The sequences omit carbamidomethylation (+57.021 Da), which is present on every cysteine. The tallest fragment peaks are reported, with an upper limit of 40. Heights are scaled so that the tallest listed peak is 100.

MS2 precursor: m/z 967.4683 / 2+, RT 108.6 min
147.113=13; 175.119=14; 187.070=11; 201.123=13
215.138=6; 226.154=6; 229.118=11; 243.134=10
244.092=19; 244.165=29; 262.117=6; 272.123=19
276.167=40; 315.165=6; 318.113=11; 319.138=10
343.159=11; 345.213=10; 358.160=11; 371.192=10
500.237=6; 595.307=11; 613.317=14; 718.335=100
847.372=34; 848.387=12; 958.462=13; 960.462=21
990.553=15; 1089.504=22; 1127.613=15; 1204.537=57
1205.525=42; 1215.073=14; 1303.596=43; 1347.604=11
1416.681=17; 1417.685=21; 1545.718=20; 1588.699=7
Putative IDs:
1. TSTVELVDELEPETDTR, probability 99%
Mods: none; Chemical formula: C80H132N20O35; Calculated monoisotopic mass: 1932.9164 Da; Bond coverage: 10 of 16; Stretches of unproven order: T1-V4, P12-D15
What each peak is:
175.119	y1
201.123	TV internal
215.138	EL-CO internal
229.118	VE internal
243.134	EL internal
272.123	b3-H2O
276.167	y2
358.160	DEL internal
371.192	b4-H2O
500.237	b5-H2O
613.317	b6-H2O
718.335	y6
847.372	y7
958.462	precursor-H2O++
960.462	y8
1089.504	y9
1204.537	y10
1303.596	y11
1416.681	y12
1417.685	y12 isotope
1545.718	y13

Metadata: Biological source: Homo sapiens. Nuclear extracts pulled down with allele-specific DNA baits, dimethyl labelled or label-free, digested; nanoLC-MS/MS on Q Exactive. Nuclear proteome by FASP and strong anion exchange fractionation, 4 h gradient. Precursors were fragmented using HCD.